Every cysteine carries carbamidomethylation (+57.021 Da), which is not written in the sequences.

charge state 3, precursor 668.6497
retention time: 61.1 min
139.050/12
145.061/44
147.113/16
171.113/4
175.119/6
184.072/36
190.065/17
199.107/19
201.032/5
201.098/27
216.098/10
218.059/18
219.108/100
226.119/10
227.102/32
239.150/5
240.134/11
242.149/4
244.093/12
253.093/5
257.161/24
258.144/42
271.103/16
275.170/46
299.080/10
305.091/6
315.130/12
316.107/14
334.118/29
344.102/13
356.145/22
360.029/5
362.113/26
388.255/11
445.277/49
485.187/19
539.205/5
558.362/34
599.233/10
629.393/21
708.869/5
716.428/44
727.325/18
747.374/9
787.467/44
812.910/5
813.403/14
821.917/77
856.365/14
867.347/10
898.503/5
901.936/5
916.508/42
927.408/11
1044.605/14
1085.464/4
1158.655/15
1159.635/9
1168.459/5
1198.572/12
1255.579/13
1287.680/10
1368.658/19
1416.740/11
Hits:
  GSGCPEEENKEASALGIQK - high, 99%
PTMs: only the fixed ones | Elemental formula: C81H134N24O33S | Monoisotopic mass: 2002.9266 Da | Error: +0.3 ppm | Bonds covered: 16 of 18 | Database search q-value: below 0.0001 | Protein: Glutamate receptor ionotropic, kainate 3 (Grik3, B1AS29) | Residues whose order the peaks leave open: G1-S2, P5-E6
Peak identities: 145.061 (b2), 147.113 (y1), 171.113 (LG internal), 184.072 (b3-H2O), 190.065 (GC-CO internal), 199.107 (PE-CO internal), 216.098 (EN-CO internal), 218.059 (GC internal), 227.102 (PE internal), 242.149 (IQ internal), 244.093 (EN internal), 257.161 (y2-H2O), 258.144 (y2-NH3), 275.170 (y2), 305.091 (SGC internal), 334.118 (a4), 344.102 (b4-H2O), 356.145 (PEE internal), 362.113 (b4), 388.255 (y3), 445.277 (y4), 485.187 (PEEE internal), 558.362 (y5), 599.233 (PEEEN internal), 629.393 (y6), 708.869 (y13(2+)), 716.428 (y7), 727.325 (PEEENK internal), 787.467 (y8), 812.910 (y15-H2O(2+)), 813.403 (y15-NH3(2+)), 821.917 (y15(2+)), 898.503 (y9-H2O), 901.936 (y16(2+)), 916.508 (y9), 1044.605 (y10), 1158.655 (y11), 1287.680 (y12), 1416.740 (y13)

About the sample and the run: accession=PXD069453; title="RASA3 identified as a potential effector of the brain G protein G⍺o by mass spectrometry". Biological source: Mus musculus. Recorded for this sample: material: whole brain lysate immunoprecipitate; treatment: control IgG IP; extract: gel plug in-gel tryptic digest. Enzyme: trypsin. Fragmentation by HCD; spectra measured on Q Exactive Plus.